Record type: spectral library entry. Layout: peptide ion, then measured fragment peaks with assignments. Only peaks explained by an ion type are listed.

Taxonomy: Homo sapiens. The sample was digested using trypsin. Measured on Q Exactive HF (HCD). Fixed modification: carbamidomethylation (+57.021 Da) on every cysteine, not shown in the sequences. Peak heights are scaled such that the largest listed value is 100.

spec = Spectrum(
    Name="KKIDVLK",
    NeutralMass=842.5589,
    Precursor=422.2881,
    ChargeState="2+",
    msms={72.082: (43, "immonium V"), 84.081: (100, "immonium K-NH3"), 86.097: (92, "immonium L/I"), 88.040: (7, "immonium D"), 101.108: (7, "a1"), 129.103: (100, "y1-H2O"), 130.087: (30, "y1-NH3"), 147.113: (51, "y1"), 260.198: (5, "y2"), 413.777: (9, "precursor-NH3++"), 587.377: (8, "y5"), 715.474: (8, "y6")}
)
Probability correct: 0.95